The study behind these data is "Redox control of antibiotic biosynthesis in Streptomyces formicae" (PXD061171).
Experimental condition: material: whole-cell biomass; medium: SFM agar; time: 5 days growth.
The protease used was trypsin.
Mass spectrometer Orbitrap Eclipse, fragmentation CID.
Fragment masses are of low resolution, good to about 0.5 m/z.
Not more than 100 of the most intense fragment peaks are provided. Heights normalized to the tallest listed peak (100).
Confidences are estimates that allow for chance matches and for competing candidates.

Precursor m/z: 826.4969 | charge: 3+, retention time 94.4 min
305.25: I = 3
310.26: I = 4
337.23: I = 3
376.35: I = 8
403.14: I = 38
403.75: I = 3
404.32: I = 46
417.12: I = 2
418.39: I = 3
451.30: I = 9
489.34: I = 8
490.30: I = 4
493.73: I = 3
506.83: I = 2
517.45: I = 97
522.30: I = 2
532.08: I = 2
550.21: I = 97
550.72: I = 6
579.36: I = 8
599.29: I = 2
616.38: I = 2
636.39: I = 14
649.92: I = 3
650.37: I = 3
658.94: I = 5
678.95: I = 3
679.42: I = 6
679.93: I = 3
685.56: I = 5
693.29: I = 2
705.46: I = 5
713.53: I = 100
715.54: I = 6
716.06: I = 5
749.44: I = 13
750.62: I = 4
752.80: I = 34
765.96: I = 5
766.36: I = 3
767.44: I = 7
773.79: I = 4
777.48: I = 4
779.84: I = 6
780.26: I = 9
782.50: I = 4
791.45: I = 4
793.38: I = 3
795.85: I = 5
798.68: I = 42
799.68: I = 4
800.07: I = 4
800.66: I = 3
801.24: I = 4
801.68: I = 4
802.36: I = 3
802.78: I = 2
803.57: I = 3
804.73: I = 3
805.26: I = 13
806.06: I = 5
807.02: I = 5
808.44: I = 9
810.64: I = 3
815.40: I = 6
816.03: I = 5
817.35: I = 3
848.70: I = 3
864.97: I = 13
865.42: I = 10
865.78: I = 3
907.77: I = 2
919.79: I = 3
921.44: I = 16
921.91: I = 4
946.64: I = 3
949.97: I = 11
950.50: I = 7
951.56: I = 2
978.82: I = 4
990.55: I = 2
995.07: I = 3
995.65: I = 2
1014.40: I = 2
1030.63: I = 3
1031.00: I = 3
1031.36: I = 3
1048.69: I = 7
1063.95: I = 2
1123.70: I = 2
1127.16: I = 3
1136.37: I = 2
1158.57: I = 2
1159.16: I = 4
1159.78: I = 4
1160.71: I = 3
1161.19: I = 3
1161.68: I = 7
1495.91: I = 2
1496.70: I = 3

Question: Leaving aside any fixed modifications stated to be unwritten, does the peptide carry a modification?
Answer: Yes, the following: a TMTpro tag on the N-terminus and a TMTpro tag on K20.

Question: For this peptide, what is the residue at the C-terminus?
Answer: Lysine, i.e. K.

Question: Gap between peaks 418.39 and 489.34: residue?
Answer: The gap is 70.95, which matches alanine (A), residue mass 71.04.

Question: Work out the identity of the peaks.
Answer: 451.30 y1; 522.30 y2; 579.36 y3; 636.39 y4; 749.44 y5; 1048.69 y8; 946.64 y17(2+); 995.07 y18(2+); 418.39 b1; 489.34 b2; 658.94 b11(2+); 715.54 b12(2+); 780.26 b13(2+); 815.40 b14(2+); 864.97 b15(2+); 921.44 b16(2+); 949.97 b17(2+); 805.26 y14-18(2+) or y14-17(2+); 490.30 b2 isotope; 750.62 y5 isotope

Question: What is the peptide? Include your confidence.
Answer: [+304.2071]-IAPPPAGLASHIEAVIGGAK[+304.2071] [99%]

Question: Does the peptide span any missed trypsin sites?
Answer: Zero.

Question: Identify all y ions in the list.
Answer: y1, y2, y3, y4, y5, y8, y17 and y18.

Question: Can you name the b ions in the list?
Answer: b1, b2, b11, b12, b13, b14, b15, b16 and b17.